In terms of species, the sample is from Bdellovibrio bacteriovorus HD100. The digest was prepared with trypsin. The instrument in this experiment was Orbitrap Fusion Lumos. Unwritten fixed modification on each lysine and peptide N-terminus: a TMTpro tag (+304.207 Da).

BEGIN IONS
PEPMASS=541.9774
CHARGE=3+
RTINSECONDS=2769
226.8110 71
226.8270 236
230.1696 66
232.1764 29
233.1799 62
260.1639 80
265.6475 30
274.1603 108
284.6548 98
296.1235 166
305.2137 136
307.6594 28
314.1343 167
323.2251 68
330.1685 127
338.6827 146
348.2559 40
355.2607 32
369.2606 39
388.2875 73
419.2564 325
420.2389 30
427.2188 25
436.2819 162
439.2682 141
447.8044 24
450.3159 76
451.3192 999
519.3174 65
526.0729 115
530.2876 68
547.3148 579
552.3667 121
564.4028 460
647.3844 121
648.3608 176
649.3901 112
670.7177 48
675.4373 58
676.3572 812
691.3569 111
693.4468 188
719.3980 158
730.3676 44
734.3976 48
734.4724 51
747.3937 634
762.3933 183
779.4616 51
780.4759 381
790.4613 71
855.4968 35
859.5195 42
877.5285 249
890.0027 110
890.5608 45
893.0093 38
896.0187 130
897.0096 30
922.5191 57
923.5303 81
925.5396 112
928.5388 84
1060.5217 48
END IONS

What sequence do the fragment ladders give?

Charge 3+ and m/z 541.9774 put the neutral mass of the precursor at 1622.910 Da.

The y series is read from the C-terminus and starts from water plus a proton (19.018):
y1 451.3192: +432.3014 = K(+304.21)
y2 564.4028: +113.0836 = L/I
y3 693.4468: +129.0440 = E
y4 780.4759: +87.0291 = S
y5 877.5285: +97.0526 = P
End of the y ladder to MH+: 746.39 = an unassigned stretch

b ions read from the N-terminal end; the starting point is a proton (1.007):
b1 419.2564: +418.2491 = N with the terminal +304.21
b2 547.3148: +128.0584 = Q
b3 676.3572: +129.0424 = E
b4 747.3937: +71.0365 = A
b? 1060.5217: +313.1280 = an unassigned stretch
Step from the final b ion to the whole peptide (MH+ - H2O): 545.39 = a gap (could be K(+304.21) + L/I, in either order)

The spectrum is assigned to NQEAPSELK, calculated mass 1622.912 Da. The steps do not tell L from I, so the letters chosen there are not shown by the ladders.

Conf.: 0.99
Fragment assignments: 451.3192 = y1, 676.3572 = b3, 747.3937 = b4, 547.3148 = b2, 564.4028 = y2, 780.4759 = y4, 419.2564 = b1, 877.5285 = y5, 693.4468 = y3, 648.3608 = a3, 314.1343 = internal PSE, 296.1235 = internal PSE-H2O, 719.3980 = a4, 439.2682 = y5++, 305.2137 = intact tag, 530.2876 = b2-NH3, 519.3174 = a2, 675.4373 = y3-H2O, 1060.5217 = b7, 730.3676 = b4-NH3, 859.5195 = y5-H2O, 427.2188 = internal PSEL